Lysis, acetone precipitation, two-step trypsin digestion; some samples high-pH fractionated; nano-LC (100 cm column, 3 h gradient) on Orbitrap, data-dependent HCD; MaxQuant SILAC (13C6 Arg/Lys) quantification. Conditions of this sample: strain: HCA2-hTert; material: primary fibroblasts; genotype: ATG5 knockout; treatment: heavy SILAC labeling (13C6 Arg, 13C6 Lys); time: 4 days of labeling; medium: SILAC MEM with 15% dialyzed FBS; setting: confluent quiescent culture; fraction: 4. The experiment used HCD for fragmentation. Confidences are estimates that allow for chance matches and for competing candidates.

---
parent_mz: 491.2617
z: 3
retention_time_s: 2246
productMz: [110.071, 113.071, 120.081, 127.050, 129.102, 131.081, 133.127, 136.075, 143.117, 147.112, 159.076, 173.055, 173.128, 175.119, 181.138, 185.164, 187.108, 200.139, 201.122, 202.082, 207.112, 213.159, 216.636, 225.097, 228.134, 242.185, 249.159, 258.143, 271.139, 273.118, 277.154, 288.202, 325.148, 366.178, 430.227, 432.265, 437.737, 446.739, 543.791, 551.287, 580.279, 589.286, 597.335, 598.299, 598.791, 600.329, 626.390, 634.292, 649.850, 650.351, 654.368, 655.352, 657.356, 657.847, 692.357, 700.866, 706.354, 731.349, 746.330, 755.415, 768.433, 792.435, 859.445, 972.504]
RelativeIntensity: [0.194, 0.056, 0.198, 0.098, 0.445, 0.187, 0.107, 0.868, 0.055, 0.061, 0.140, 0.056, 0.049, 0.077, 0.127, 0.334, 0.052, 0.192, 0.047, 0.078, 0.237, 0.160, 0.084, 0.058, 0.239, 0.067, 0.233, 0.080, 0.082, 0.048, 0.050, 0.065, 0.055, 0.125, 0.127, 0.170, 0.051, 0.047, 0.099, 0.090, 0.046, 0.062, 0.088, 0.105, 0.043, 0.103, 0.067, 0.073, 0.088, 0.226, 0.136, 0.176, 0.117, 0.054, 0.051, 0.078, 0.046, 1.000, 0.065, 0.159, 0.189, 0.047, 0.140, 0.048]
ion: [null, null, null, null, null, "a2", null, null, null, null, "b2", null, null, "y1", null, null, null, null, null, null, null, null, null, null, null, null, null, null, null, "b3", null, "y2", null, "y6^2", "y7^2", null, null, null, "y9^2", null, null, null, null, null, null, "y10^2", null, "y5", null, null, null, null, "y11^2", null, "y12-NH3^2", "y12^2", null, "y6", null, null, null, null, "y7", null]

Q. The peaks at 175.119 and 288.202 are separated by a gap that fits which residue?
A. The observed gap, 113.083, agrees with the residue mass of leucine or isoleucine (L/I), 113.084.

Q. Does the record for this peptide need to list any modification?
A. Yes, it is modified: carbamidomethylation on C11.

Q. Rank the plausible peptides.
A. ASNLNLKPGEC[+57.0215]LR (99%)

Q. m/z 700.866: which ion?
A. m/z 700.866 is due to y12^2, that is, the last 12 residues (SNLNLKPGECLR), charge 2+.